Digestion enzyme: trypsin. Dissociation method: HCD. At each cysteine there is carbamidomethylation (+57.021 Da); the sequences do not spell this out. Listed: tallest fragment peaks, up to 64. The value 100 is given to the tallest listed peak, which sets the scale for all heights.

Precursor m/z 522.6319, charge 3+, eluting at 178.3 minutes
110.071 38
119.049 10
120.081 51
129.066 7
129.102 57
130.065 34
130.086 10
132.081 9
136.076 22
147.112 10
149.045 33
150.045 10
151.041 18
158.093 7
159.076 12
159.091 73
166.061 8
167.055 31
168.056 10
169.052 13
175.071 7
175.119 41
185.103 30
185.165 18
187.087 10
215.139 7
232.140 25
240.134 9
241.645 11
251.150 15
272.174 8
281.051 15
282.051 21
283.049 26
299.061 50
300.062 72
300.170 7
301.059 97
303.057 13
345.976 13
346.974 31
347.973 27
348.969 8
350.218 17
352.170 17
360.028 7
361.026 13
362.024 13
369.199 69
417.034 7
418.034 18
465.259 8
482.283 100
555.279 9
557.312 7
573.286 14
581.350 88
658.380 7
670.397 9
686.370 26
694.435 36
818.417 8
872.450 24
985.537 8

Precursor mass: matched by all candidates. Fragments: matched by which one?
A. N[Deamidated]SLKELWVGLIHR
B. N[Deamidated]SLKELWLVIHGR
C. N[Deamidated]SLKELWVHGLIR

N[Deamidated]SLKELWLVIHGR (B). Matched ions (b and y): 5 for A, 12 for B and 5 for C.

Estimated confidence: very strong, 99%
Fragment ions: 175.119 (y1), 232.140 (y2), 369.199 (y3), 185.103 (y3^2+), 482.283 (y4), 241.645 (y4^2+), 581.350 (y5), 694.435 (y6), 573.286 (b5), 686.370 (b6), 872.450 (b7), 985.537 (b8), 158.093 (y1-NH3), 352.170 (y3-NH3), 465.259 (y4-NH3), 555.279 (b5-H2O), 175.071 (a2), 658.380 (a6), 251.150 (internal IH), 272.174 (internal LW-CO), 300.170 (internal LW), 350.218 (internal VIH), 110.071 (imm(H)), 159.091 (imm(W))